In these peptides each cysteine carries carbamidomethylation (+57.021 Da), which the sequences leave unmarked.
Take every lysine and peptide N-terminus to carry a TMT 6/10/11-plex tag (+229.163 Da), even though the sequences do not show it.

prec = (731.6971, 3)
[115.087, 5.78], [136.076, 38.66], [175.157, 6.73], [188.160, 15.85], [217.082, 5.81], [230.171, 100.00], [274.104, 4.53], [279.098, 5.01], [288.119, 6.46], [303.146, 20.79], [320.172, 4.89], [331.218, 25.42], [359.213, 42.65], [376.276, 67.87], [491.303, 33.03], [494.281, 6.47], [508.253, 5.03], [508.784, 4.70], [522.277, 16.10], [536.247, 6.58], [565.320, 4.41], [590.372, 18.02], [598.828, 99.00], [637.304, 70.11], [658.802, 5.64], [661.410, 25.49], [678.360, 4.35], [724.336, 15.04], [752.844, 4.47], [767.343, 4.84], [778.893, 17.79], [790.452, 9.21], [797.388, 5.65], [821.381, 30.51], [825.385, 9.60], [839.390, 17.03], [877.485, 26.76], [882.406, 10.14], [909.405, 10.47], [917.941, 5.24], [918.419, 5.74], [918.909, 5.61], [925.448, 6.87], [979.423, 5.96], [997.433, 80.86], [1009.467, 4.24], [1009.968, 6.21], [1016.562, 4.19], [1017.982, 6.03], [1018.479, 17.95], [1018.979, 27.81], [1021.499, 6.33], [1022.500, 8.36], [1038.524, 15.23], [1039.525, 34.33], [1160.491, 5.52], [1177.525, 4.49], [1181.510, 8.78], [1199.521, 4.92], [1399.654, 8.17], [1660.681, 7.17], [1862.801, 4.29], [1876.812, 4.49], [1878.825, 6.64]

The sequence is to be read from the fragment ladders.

Precursor at m/z 731.6971 and 3+, hence neutral mass 2192.069 Da.

From the C-terminus, the y series, with water plus one proton (19.018) as its origin:
y1 376.276: +357.258 = K(+229.16)
y2 491.303: +115.027 = D
y3 590.372: +99.069 = V
y4 661.410: +71.038 = A
y5 790.452: +129.042 = E
y6 877.485: +87.033 = S
From the last y ion to the whole peptide (MH+): 1315.59 = a gap, left open

b fragments, read from the N-terminus, starting with one proton (1.007):
b1 359.213: +358.206 = E with the terminal +229.16
b2 522.277: +163.064 = Y
b3 637.304: +115.027 = tentatively D
b4 724.336: +87.032 = S
b5 825.385: +101.049 = T
b6 882.406: +57.021 = G
b7 997.433: +115.027 = D
b8 1160.491: +163.058 = Y

Given the precursor mass, the b ion at 1160.491 and the y ion at 877.485 break bonds that are 156.11 apart: R

The steps fix EY<115.027>STGDYRSEAVDK, where a mass stands for residues that they leave open.

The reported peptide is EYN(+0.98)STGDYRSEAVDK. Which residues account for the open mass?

115.027 = N(+0.98) (calculated 115.027)
Whole peptide: calculated 2192.064 Da, measured 2192.069.

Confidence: almost certain, 99%
Fragment assignments: 376.276 (y1), 491.303 (y2), 590.372 (y3), 661.410 (y4), 790.452 (y5), 877.485 (y6), 598.828 (y8(2+)), 778.893 (y12(2+)), 917.941 (y14(2+)), 359.213 (b1), 522.277 (b2), 637.304 (b3), 724.336 (b4), 825.385 (b5), 882.406 (b6), 997.433 (b7), 1160.491 (b8), 658.802 (b9(2+)), 909.405 (b14(2+)), 1016.562 (y7-NH3), 508.784 (y7-NH3(2+)), 979.423 (b7-H2O), 494.281 (a2), 797.388 (a5), 217.082 (int SE), 274.104 (int TGD), 279.098 (int YN(+0.98)), 288.119 (int SEA), 320.172 (int YR), 536.247 (int YRSE), 136.076 (Y immonium), 230.171 (intact tag)